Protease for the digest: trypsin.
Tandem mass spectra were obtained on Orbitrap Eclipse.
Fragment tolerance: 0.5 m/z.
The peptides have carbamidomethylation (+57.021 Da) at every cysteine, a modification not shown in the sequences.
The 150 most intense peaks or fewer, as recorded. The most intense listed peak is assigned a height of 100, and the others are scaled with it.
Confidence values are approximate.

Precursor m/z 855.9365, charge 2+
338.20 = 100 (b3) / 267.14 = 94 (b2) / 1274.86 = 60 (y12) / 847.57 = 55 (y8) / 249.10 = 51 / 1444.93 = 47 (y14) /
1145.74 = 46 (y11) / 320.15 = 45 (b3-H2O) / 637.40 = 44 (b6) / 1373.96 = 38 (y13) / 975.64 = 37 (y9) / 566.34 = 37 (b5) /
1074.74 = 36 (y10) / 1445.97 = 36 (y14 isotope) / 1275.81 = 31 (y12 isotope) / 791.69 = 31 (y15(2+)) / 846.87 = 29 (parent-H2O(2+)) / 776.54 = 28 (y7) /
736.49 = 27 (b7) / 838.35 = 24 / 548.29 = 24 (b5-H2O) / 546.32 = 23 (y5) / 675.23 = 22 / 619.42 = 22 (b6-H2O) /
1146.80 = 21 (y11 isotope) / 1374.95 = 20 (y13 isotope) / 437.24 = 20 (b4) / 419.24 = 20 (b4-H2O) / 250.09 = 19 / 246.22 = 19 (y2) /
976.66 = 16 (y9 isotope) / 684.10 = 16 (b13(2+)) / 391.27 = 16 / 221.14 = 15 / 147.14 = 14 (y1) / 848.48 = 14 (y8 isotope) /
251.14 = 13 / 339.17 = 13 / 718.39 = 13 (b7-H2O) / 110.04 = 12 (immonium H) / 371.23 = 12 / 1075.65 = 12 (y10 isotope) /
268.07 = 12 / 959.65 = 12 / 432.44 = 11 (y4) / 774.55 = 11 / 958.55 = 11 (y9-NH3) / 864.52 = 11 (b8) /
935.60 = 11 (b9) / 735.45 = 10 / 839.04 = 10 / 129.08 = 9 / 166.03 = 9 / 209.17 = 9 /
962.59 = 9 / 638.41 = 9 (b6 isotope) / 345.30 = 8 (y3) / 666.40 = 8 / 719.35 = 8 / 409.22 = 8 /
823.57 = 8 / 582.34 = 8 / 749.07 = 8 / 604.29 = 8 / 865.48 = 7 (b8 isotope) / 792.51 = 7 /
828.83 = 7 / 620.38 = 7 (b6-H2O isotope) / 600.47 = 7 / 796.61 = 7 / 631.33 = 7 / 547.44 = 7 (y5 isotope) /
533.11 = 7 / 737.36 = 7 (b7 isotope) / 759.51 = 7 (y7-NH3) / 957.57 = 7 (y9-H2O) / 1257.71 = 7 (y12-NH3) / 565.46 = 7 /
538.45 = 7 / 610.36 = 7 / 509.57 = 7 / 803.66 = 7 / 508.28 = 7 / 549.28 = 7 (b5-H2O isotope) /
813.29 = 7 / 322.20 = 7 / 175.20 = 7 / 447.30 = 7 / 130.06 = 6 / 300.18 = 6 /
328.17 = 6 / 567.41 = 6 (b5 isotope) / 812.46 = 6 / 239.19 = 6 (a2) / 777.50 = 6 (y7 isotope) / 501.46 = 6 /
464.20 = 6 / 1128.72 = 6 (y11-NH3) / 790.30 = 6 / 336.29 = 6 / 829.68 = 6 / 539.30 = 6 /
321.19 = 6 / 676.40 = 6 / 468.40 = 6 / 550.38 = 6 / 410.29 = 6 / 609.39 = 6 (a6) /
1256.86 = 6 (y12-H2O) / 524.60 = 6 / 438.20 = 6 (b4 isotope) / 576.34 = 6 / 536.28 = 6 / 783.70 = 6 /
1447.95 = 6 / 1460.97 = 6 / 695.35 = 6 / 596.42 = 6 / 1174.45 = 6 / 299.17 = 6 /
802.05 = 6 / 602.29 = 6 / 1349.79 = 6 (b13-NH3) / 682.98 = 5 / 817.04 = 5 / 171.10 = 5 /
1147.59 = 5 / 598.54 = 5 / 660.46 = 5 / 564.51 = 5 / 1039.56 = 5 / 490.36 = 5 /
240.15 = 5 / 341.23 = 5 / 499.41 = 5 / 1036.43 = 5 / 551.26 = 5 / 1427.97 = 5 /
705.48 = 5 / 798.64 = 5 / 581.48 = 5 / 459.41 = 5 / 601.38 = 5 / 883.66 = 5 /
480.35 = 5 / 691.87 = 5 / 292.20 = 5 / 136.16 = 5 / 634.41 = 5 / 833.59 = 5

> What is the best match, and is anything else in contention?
{"EHAVEAVQATENSVVK": 0.99}

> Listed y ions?
y1, y2, y3, y4, y5, y7, y8, y9, y10, y11, y12, y13, y14 and y15.

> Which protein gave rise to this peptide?
Carrier superfamily protein (TGRH88_022340, Q1JSQ1), residues 233 to 248.

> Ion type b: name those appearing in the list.
b2, b3, b4, b5, b6, b7, b8, b9 and b13.